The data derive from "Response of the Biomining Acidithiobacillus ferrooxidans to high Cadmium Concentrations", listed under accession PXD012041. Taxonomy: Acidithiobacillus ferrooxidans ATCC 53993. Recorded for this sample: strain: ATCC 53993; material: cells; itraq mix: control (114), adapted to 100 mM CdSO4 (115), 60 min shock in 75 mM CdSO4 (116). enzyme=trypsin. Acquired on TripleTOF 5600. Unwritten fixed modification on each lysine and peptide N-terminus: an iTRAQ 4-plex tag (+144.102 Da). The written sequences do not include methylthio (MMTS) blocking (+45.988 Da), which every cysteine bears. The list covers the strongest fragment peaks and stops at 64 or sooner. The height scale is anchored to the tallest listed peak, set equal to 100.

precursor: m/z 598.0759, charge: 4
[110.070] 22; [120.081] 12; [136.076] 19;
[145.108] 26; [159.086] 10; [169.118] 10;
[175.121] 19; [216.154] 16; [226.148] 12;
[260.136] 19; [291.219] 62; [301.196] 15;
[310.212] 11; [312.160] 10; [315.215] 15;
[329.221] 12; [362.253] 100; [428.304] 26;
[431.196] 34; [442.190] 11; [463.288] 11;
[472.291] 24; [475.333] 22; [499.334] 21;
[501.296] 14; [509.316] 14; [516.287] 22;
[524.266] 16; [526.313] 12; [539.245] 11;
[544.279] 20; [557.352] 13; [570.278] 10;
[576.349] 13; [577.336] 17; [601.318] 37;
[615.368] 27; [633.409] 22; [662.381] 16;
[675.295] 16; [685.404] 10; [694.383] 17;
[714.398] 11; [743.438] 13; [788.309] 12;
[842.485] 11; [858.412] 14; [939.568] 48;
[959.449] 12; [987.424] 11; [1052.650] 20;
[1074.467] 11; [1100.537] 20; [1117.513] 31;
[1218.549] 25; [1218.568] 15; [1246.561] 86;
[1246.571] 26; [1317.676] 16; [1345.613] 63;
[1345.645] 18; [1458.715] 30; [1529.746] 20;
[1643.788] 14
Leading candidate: DNGIGMNRDEVIANIGTIAK
ID confidence: near certain, 99%
Other candidates: none found
Modifications: only the fixed ones; Elemental formula: C95[13C]6H173N29[15N]2O33S; Bonds covered: 14 of 19; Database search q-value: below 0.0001; Species: Acidithiobacillus ferrooxidans
Annotated peaks: 362.25 -> y2 | 1246.56 -> b10 | 1345.61 -> b11 | 291.22 -> y1 | 601.32 -> b5 | 431.20 -> b3 | 1117.51 -> b9 | 1458.72 -> b12 | 145.11 -> cleaved tag | 516.29 -> a4 | 633.41 -> y5 | 475.33 -> y3 | 544.28 -> b4 | 1529.75 -> b13 | 260.14 -> b1 | 1218.57 -> a10 | 1643.79 -> b14 | 685.40 -> y12-H2O^2